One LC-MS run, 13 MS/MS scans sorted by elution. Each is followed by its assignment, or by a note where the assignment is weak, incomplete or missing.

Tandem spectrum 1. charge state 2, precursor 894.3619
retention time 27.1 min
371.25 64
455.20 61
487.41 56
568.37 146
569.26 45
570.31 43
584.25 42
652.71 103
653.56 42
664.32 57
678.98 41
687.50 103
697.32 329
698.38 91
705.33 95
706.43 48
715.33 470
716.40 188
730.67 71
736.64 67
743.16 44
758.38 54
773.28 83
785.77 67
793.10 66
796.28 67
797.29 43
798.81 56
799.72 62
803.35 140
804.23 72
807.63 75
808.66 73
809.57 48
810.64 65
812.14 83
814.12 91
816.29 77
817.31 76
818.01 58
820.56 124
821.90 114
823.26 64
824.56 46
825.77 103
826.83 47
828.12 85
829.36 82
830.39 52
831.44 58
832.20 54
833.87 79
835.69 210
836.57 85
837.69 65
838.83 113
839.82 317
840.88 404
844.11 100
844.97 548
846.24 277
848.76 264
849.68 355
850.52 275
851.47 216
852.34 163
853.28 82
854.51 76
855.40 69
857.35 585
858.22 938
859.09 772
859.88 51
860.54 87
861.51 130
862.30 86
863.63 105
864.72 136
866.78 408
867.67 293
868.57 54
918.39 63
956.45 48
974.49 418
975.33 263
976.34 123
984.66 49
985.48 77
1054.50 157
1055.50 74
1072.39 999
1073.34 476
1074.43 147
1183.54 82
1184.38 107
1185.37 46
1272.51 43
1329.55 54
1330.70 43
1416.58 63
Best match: AGLESGAEPGDGDS(+79.97)DTTK selected as M+1
Confidence: 70%
Alternative assignments: AGLESGAEPGDGDSDT(+79.97)TK selected as M+1 (20%); AGLESGAEPGDGDSDTT(+79.97)K selected as M+1 (10%)
Same sequence; the site is what is uncertain.
Neutral mass: 1786.709 Da (M+1 peak)
Fragment ions (top candidate): 803.35 y7+, 918.39 y8+, 1072.39 y10+, 1272.51 y12+, 1329.55 y13+, 1416.58 y14+, 773.28 y15++, 858.22 y17++, 371.25 b4+, 715.33 b8+, 705.33 y7-H3PO4+, 974.49 y10-H3PO4+, 1184.38 y11-NH3+, 568.37 b7-H2O+, 697.32 b8-H2O+, 956.45 a11+, 844.97 precursor-H3PO4++, 569.26 b7-H2O+ M+1, 698.38 b8-H2O+ M+1, 706.43 y7-H3PO4+ M+1, 716.40 b8+ M+1, 804.23 y7+ M+1, 1073.34 y10+ M+1, 1185.37 y11-NH3+ M+1, 1330.70 y13+ M+1

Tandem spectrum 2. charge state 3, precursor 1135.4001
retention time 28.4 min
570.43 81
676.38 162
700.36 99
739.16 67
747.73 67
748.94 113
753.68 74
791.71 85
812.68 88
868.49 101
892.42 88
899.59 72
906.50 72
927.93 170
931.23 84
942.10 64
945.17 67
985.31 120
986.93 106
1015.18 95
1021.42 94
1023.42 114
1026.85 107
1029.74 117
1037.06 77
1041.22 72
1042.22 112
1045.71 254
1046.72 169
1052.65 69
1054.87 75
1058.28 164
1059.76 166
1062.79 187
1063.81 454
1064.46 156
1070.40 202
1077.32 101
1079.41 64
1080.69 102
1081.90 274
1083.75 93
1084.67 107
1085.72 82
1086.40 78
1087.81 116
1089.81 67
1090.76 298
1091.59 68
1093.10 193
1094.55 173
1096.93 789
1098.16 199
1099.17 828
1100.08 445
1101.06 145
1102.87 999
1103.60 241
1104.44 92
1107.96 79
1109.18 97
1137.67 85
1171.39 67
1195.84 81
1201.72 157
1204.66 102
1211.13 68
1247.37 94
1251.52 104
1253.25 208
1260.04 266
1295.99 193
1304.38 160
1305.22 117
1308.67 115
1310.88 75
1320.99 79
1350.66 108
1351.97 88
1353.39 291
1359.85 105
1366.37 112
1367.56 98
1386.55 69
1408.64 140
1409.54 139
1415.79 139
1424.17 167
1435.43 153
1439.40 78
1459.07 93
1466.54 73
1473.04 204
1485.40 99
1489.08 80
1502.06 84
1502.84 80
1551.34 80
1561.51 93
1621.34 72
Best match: ALEQQEAESDSS(+79.97)DT(+79.97)EEKDDDDDDEEDVGK selected as M+1
Confidence: 30%
Alternative assignments: ALEQQEAESDS(+79.97)S(+79.97)DTEEKDDDDDDEEDVGK selected as M+1 (25%); ALEQQEAES(+79.97)DS(+79.97)SDTEEKDDDDDDEEDVGK selected as M+1 (15%); ALEQQEAES(+79.97)DSS(+79.97)DTEEKDDDDDDEEDVGK selected as M+1 (10%); none of these (20%)
Same sequence; the site is what is uncertain.
Neutral mass: 3403.178 Da (M+1 peak)
Fragment ions (top candidate): 676.38 y6+, 1021.42 y9+, 1251.52 y11+, 1366.37 y12+, 747.73 y13++, 812.68 y14++, 1253.25 y21++, 570.43 b5+, 899.59 b8+, 1171.39 b11-NH3+, 1502.06 b26-H3PO4++, 1102.87 precursor-H3PO4+++, 1367.56 y12+ M+1

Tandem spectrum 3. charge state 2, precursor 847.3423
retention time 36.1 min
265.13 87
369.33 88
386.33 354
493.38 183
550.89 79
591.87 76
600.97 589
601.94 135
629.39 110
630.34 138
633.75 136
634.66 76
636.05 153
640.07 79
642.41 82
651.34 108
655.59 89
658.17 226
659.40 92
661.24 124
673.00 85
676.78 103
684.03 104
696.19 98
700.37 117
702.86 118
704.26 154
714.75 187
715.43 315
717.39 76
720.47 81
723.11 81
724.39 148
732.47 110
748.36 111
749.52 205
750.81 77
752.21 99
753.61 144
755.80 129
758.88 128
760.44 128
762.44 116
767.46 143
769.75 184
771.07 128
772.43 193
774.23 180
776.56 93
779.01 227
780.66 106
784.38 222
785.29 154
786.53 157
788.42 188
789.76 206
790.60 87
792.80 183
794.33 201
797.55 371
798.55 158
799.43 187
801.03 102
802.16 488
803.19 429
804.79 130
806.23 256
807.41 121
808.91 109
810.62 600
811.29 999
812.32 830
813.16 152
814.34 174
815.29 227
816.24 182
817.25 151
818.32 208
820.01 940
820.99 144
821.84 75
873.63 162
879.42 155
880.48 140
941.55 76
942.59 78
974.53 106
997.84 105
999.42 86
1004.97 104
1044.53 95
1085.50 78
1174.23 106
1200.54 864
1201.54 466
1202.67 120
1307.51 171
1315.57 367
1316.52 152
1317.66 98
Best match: TYIDPETY(+79.97)EDPNR selected as M+1
Confidence: 99%
Elemental formula: C70H102N17O30P
Monoisotopic mass: 1691.6716 Da
Cleavages seen: 6 of 12
Neutral mass: 1692.670 Da (M+1 peak)
Residues the ladder does not order: T1-Y2, P5-E6, T7-Y8, E9-D10, P11-R13
Fragment ions: 386.33 y3+, 630.34 y5+, 974.53 y7+, 1200.54 y9+, 600.97 y9++, 1315.57 y10+, 265.13 b2+, 493.38 b4+, 1307.51 b10+, 1085.50 y8-H2O+, 591.87 y9-H2O++, 1201.54 y9+ M+1, 1316.52 y10+ M+1

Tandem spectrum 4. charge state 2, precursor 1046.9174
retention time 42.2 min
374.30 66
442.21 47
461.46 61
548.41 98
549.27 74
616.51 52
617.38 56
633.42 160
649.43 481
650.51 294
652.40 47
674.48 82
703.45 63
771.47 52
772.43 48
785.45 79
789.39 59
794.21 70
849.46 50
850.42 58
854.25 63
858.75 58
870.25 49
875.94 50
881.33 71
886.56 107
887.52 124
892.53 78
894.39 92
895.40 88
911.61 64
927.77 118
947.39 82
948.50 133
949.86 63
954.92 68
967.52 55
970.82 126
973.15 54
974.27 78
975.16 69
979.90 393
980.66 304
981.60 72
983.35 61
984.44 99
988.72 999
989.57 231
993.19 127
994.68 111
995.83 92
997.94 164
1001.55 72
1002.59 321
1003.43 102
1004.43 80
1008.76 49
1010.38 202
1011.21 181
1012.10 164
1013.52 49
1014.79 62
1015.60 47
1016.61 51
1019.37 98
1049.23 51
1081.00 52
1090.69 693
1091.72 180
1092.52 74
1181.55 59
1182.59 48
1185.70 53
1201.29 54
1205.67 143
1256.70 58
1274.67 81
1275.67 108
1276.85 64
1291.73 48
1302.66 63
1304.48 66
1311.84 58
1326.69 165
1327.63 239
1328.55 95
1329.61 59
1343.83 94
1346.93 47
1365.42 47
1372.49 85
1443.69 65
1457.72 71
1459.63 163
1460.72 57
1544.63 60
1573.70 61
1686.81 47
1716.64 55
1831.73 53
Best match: FLEENSS(+79.97)DPTY(+79.97)TSSLGGK selected as M+1
Confidence: 85%
Alternative assignments: FLEENS(+79.97)SDPTY(+79.97)TSSLGGK selected as M+1 (10%)
Same sequence; the site is what is uncertain.
Elemental formula: C83H128N20O39P2
Monoisotopic mass: 2090.8123 Da
Cleavages seen: 11 of 17
Neutral mass: 2091.820 Da (M+1 peak)
Residues the ladder does not order: L2-E4, P9-T10, L15-K18
Fragment ions (top candidate): 374.30 y4+, 461.46 y5+, 548.41 y6+, 649.43 y7+, 892.53 y8+, 1090.69 y10+, 1205.67 y11+, 1372.49 y12+, 1459.63 y13+, 1573.70 y14+, 973.15 y17++, 633.42 b5+, 887.52 b7+, 1002.59 b8+, 1443.69 b11+, 1544.63 b12+, 1274.67 y12-H3PO4+, 616.51 b5-NH3+, 703.45 b6-NH3+, 789.39 b7-H3PO4+, 984.44 b8-H2O+, 1001.55 b9-H3PO4+, 1003.43 b8+ M+1, 1091.72 y10+ M+1, 1460.72 y13+ M+1

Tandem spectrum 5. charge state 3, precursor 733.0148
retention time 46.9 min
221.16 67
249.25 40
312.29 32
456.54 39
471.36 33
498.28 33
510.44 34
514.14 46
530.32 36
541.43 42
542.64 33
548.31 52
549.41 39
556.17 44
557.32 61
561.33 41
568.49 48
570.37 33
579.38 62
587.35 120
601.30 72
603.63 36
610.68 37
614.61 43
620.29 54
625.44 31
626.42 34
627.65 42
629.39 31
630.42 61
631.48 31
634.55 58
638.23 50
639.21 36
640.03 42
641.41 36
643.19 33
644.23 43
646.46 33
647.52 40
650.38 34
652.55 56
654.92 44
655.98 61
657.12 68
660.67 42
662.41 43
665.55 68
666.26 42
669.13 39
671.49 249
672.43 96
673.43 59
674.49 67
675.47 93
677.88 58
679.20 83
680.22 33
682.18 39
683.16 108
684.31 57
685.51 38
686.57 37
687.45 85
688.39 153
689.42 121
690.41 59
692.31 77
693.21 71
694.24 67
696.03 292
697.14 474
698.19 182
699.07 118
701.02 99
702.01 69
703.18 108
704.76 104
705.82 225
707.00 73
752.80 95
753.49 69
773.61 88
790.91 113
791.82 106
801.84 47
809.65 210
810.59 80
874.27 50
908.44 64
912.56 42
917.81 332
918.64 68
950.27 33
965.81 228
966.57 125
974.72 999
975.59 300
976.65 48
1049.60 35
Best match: TFNSELYSLNDY(+79.97)KPPISK selected as M+1
Confidence: 95%
Elemental formula: C97H147N22O34P
Monoisotopic mass: 2195.0188 Da
Cleavages seen: 7 of 17
Neutral mass: 2196.023 Da (M+1 peak)
Residues the ladder does not order: T1-F2, S4-E5, S8-D11, Y12-K13, P14-K18
Fragment ions: 541.43 y5+, 912.56 y7+, 671.49 y11++, 752.80 y12++, 809.65 y13++, 917.81 y15++, 974.72 y16++, 249.25 b2+, 579.38 b5+, 692.31 b6+, 221.16 a2+

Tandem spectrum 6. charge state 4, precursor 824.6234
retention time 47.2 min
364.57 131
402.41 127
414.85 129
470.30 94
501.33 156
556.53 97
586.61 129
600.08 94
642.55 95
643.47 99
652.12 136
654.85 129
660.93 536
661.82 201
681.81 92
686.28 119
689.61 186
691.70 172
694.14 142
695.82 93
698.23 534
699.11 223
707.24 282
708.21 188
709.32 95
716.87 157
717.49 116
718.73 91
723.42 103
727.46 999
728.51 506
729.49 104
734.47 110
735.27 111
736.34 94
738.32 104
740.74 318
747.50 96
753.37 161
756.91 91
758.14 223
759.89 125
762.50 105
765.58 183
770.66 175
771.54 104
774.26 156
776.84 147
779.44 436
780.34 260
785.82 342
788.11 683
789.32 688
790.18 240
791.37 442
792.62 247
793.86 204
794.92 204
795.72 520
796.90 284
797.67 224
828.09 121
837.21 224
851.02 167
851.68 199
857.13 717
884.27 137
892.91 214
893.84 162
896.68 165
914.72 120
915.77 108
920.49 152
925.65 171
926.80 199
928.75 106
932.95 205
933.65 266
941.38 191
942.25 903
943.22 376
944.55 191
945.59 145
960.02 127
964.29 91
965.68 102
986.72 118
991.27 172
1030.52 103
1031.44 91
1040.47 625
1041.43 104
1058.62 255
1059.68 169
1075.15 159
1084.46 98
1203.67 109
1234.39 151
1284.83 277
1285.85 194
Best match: VDGETASDSESRAES(+79.97)APLPVSADDTPEVLNR selected as M+1
Confidence: 25%
Alternative assignments: VDGETASDSESRAESAPLPVS(+79.97)ADDTPEVLNR selected as M+1 (25%); VDGETASDSES(+79.97)RAESAPLPVSADDTPEVLNR selected as M+1 (10%); VDGETASDS(+79.97)ESRAESAPLPVSADDTPEVLNR selected as M+1 (10%); none of these (30%)
Same sequence; the site is what is uncertain.
Neutral mass: 3294.464 Da (M+1 peak)
Fragment ions (top candidate): 402.41 y3+, 501.33 y4+, 727.46 y6+, 1058.62 y9+, 942.25 b18++, 788.11 b16-H3PO4++, 991.27 b20-H3PO4++ or b10+, 1234.39 b24++ or b12+, 728.51 y6+ M+1, 1059.68 y9+ M+1

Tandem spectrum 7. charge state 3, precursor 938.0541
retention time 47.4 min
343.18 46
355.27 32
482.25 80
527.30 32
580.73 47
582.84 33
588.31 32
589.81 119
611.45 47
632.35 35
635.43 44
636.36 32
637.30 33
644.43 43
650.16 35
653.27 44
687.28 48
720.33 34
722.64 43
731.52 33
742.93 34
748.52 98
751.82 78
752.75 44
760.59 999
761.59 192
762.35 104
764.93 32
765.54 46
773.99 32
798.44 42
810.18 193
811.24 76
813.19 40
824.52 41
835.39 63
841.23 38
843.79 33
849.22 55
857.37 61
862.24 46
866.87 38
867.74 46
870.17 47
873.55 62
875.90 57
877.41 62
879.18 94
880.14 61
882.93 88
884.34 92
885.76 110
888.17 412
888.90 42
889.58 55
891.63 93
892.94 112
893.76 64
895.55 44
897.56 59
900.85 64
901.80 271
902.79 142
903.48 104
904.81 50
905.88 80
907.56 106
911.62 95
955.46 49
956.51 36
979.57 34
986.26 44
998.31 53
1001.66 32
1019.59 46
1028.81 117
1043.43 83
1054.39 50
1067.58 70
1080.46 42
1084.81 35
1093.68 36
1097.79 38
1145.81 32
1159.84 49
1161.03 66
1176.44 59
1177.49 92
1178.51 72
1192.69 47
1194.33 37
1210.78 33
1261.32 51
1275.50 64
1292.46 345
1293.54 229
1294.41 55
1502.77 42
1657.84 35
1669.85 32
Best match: SDSTNS(+79.97)EDN(+0.98)YVPMNPGSSTLLAM(+15.99)ER
Confidence: 20%
Alternative assignments: SDSTN(+0.98)S(+79.97)EDNYVPMNPGSSTLLAM(+15.99)ER (20%); S(+79.97)DSTNSEDNYVPMNPGSSTLLAM(+15.99)ER selected as M+1 (15%); SDSTNS(+79.97)EDNYVPMNPGSSTLLAM(+15.99)ER selected as M+1 (10%); none of these (35%)
Neutral mass: 2811.140 Da
Fragment ions (top candidate): 635.43 y5+, 748.52 y6+, 760.59 y14++, 810.18 y15++, 891.63 y16++, 1194.33 b10+, 1176.44 b10-H2O+, 1275.50 b11-H2O+, 1292.46 b12-H3PO4+, 1177.49 y11+ or b10-NH3+, 905.88 precursor-H3PO4+++

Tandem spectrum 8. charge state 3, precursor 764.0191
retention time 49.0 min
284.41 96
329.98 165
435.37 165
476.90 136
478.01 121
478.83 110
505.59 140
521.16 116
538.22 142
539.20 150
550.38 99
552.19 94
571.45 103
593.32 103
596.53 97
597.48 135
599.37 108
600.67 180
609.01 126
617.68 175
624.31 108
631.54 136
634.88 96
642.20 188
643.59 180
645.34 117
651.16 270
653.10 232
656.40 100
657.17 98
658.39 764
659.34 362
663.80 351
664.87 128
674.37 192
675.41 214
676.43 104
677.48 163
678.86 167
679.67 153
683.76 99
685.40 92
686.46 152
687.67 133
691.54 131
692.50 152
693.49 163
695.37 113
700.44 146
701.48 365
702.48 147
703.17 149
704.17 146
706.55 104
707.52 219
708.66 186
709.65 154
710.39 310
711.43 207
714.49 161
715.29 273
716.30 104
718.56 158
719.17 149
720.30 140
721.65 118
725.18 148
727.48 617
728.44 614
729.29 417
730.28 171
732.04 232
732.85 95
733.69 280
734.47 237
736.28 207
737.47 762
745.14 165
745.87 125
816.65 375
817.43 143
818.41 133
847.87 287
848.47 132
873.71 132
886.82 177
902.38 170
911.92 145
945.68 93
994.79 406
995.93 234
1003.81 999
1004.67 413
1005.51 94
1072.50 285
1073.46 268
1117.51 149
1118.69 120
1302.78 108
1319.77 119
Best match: unassigned
Neutral mass: 2289.035 Da

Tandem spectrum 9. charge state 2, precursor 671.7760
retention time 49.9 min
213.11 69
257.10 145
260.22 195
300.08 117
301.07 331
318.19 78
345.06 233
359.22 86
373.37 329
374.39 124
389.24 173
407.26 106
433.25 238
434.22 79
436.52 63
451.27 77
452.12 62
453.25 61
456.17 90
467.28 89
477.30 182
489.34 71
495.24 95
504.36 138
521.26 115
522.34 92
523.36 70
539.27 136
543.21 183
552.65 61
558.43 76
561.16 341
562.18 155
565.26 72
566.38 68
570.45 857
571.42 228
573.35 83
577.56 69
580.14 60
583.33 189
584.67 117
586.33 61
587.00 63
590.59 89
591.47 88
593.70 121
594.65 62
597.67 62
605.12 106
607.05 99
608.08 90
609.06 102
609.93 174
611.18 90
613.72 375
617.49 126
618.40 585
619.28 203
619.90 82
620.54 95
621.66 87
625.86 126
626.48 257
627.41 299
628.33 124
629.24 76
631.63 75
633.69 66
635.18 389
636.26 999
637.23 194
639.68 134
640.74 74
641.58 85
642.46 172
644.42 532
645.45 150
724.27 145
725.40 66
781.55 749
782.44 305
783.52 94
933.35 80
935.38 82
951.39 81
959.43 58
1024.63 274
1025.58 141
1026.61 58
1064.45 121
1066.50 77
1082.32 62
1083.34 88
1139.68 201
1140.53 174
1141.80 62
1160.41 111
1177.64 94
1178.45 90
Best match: DSDY(+79.97)YNMLLK selected as M+1
Confidence: 99%
Elemental formula: C56H85N12O22PS
Monoisotopic mass: 1340.5360 Da
Cleavages seen: 8 of 9
Neutral mass: 1341.537 Da (M+1 peak)
Residues the ladder does not order: L9-K10
Fragment ions: 260.22 y2+, 373.37 y3+, 504.36 y4+, 618.40 y5+, 781.55 y6+, 1024.63 y7+, 1139.68 y8+, 570.45 y8++, 613.72 y9++, 318.19 b3+, 561.16 b4+, 724.27 b5+, 1082.32 b8+, 300.08 b3-H2O+, 543.21 b4-H2O+, 951.39 b7-H2O+, 1064.45 b8-H2O+, 562.18 b4+ M+1, 619.28 y5+ M+1, 725.40 b5+ M+1, 782.44 y6+ M+1, 1025.58 y7+ M+1, 1140.53 y8+ M+1

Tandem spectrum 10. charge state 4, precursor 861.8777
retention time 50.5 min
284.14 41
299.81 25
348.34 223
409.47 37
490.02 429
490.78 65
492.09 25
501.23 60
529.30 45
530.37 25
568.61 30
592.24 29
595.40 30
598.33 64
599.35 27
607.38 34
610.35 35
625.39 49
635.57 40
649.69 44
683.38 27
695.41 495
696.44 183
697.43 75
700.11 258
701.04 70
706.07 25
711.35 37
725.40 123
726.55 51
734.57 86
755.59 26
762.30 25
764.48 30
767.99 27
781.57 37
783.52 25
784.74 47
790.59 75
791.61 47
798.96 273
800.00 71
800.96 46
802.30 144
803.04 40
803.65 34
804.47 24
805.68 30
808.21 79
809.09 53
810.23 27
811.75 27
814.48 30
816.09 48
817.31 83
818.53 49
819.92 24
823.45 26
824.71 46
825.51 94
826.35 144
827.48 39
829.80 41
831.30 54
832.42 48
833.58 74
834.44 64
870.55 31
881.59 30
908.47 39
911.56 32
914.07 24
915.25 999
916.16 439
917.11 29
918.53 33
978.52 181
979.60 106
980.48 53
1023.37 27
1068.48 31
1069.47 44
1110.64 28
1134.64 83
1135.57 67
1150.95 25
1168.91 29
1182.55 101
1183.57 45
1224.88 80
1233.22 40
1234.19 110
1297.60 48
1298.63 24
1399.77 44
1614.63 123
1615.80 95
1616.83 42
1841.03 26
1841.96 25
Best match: DPDSNPY(+79.97)SLLDTSEPEPPVDSEPGEPPPASAR selected as M+2
Confidence: 85%
Alternative assignments: none of these (15%)
Elemental formula: C144H217N36O60P
Monoisotopic mass: 3441.4773 Da
Cleavages seen: 10 of 31
Neutral mass: 3443.482 Da (M+2 peak)
Residues the ladder does not order: D1-N5, P6-L9, S13-E14, P15-E16, P17-E22, G24-E25, P26-R32
Fragment ions: 695.41 y7+, 348.34 y7++, 881.59 y9+, 978.52 y10+, 490.02 y10++, 802.30 y16++, 915.25 y18++, 529.30 b5+, 1069.47 b9+, 1182.55 b10+, 1297.60 b11+, 700.11 b12++, 1614.63 b14+, 696.44 y7+ M+1, 1183.57 b10+ M+1, 1298.63 b11+ M+1

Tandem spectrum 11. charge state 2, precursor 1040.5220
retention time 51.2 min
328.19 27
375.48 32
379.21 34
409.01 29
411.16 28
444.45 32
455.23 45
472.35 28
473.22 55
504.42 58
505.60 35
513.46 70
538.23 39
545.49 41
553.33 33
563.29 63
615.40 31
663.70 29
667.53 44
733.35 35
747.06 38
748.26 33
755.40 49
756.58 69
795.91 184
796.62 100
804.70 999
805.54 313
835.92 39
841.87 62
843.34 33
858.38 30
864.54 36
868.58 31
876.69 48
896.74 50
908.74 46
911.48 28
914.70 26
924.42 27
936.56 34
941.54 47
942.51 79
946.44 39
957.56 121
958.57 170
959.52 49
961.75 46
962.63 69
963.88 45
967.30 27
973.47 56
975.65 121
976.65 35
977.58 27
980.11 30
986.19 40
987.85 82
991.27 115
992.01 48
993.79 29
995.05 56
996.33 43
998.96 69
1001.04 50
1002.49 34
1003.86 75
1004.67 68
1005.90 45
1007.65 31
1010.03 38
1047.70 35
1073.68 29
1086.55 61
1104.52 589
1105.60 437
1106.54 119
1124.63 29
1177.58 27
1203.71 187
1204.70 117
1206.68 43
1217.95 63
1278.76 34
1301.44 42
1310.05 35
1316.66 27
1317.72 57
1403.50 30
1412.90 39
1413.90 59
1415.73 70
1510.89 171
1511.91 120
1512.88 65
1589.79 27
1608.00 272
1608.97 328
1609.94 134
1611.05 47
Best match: ATGNQPPPLVGTYNT(+79.97)LLSR selected as M+1
Confidence: 40%
Alternative assignments: ATGNQPPPLVGTY(+79.97)NTLLSR selected as M+1 (30%); ATGNQPPPLVGTYNTLLS(+79.97)R selected as M+1 (20%); ATGNQPPPLVGT(+79.97)YNTLLSR selected as M+1 (5%)
Same sequence; the site is what is uncertain.
Neutral mass: 2079.029 Da (M+1 peak)
Fragment ions (top candidate): 375.48 y3+, 946.44 y7+, 1047.70 y8+, 1104.52 y9+, 1203.71 y10+, 1413.90 y12+, 1510.89 y13+, 1608.00 y14+, 804.70 y14++, 868.58 y15++, 472.35 b5+, 975.65 b10+, 1086.55 y9-H2O+, 1412.90 y13-H3PO4+, 455.23 b5-NH3+, 957.56 b10-H2O+, 958.57 b10-NH3+, 1278.76 b13-H2O+, 991.27 precursor-H3PO4++, 959.52 b10-NH3+ M+1, 976.65 b10+ M+1, 1105.60 y9+ M+1, 1204.70 y10+ M+1, 1511.91 y13+ M+1, 1608.97 y14+ M+1

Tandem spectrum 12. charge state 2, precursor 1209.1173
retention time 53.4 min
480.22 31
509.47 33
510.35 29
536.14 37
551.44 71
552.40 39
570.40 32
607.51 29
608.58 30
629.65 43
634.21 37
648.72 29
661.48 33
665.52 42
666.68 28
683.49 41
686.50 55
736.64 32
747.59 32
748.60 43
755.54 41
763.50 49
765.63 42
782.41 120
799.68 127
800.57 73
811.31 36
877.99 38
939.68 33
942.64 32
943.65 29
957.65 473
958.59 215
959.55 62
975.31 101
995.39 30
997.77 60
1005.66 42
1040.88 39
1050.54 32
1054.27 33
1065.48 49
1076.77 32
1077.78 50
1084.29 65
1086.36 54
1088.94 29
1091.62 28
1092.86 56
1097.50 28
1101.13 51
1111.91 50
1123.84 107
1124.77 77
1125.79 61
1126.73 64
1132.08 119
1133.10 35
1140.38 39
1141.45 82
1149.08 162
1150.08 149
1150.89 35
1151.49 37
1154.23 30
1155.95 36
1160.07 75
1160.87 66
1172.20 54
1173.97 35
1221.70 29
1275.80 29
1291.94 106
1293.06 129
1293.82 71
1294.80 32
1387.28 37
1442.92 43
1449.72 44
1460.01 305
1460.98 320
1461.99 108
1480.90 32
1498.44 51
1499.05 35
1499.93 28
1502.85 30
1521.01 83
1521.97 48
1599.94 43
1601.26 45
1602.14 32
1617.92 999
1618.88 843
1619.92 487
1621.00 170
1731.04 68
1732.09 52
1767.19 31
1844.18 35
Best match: VSSQGNLIPARPAPAPPLY(+79.97)SSLT selected as M+1
Confidence: 98%
Elemental formula: C105H171N28O35P
Monoisotopic mass: 2415.2199 Da
Cleavages seen: 9 of 22
Neutral mass: 2416.220 Da (M+1 peak)
Residues the ladder does not order: V1-N6, A10-R11, P12-A13, P14-A15, Y19-T23
Fragment ions: 763.50 y6+, 957.65 y8+, 1521.01 y14+, 1617.92 y15+, 1731.04 y16+, 1844.18 y17+, 686.50 b7+, 799.68 b8+, 1123.84 b11+, 1291.94 b13+, 1460.01 b15+, 1767.19 b18+, 1275.80 y12-H2O+, 1502.85 y14-H2O+, 1599.94 y15-H2O+, 1442.92 b15-NH3+, 800.57 b8+ M+1, 958.59 y8+ M+1, 1124.77 b11+ M+1, 1460.98 b15+ M+1, 1521.97 y14+ M+1, 1618.88 y15+ M+1, 1732.09 y16+ M+1

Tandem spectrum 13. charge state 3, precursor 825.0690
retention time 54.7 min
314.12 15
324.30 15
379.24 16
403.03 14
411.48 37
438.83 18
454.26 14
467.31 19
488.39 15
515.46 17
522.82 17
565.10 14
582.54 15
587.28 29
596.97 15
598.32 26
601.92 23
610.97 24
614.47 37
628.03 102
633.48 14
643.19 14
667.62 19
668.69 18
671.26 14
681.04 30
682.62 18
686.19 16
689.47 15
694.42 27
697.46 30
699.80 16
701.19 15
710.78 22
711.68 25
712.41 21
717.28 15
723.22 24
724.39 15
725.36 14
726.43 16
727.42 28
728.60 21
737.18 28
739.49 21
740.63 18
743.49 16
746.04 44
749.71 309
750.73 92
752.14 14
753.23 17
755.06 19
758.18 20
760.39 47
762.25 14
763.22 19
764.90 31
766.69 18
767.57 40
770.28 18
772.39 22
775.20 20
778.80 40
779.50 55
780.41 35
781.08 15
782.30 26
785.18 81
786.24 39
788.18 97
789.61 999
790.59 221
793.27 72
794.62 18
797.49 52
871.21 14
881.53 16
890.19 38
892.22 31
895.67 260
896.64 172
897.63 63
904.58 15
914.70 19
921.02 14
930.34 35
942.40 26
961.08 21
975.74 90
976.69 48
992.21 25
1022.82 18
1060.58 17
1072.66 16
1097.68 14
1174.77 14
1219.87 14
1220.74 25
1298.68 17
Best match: unassigned
Neutral mass: 2472.185 Da

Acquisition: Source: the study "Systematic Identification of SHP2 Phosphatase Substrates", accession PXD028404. Species sampled: Homo sapiens. The study identifies direct substrates of the tyrosine phosphatase SHP2 (PTPN11) by combining three phosphoproteomic experiments in SHP2-knockout HEK293 cells re-expressing wild-type or substrate-trapping (C459S/D425A) SHP2 after EGF stimulation. The experiments are pull-down of the trapping mutant complex, global phosphotyrosine profiling, and an in vitro dephosphorylation assay of vanadate-released trapped substrates. DOK1 pull-downs were used for validation. EGF-stimulated HEK293 cells; tryptic digestion; phosphopeptides enriched by PolyMAC after immunoprecipitation, or by PT66 pY antibody plus PolyMAC for global analysis; LC-MS/MS on LTQ Orbitrap Velos; Proteome Discoverer 2.2. Conditions of this sample: strain: HEK293 SHP2 knockout; material: cells; genotype: SHP2 C459S/D425A substrate-trapping mutant; treatment: EGF; extract: global, PT66 phosphotyrosine antibody and PolyMAC enrichment. Proteins were digested with trypsin. Fragmentation by CID; spectra measured on LTQ Orbitrap Velos. Low-resolution MS/MS; allow 0.5 m/z on fragment masses.